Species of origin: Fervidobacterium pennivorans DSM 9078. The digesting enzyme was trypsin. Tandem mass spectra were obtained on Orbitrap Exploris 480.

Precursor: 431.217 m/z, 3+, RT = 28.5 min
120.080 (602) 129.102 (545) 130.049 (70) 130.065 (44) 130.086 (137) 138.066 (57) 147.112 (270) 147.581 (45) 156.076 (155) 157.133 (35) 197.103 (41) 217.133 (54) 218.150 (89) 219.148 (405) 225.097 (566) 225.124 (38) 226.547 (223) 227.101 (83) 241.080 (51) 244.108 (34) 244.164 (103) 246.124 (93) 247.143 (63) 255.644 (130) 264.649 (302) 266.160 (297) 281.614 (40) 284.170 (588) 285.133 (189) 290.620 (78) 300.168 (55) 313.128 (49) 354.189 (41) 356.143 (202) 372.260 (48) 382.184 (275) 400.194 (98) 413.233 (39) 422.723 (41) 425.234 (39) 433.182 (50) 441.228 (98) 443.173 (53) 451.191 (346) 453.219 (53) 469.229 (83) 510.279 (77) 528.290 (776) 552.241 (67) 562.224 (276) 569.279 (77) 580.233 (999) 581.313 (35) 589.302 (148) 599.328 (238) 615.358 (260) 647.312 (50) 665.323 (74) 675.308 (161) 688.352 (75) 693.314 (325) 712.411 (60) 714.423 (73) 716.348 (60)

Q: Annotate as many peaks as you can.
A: 580.233: b5, 528.290: y4, 120.080: Imm-F, 284.170: y2, 225.097: b2, 129.102: y1-H2O, 451.191: b4, 693.314: b6, 264.649: y4(2+), 266.160: y2-H2O, 562.224: b5-H2O, 382.184: internal PFH, 147.112: y1, 599.328: y5, 356.143: internal PEE, 285.133: internal FH, 675.308: b6-H2O, 130.086: y1-NH3, 227.101: internal PE, 469.229: internal PEEL, 290.620: b5(2+), 569.279: y10-NH3(2+), 510.279: y4-H2O, 665.323: a6, 552.241: a5, 712.411: y6, 300.168: y5(2+), 453.219: internal APFH, 443.173: internal SPEE, 433.182: b4-H2O, 197.103: a2, 281.614: b5-H2O(2+)

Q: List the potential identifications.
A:
  HSPEELAPFHK (prob. 0.99)

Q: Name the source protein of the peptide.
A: Probable butyrate kinase (buk, H9UAE4), residues 31 to 41.

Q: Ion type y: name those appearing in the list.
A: y1, y2, y4, y5 and y6.

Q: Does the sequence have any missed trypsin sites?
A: It has none.

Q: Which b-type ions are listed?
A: b2, b4, b5 and b6.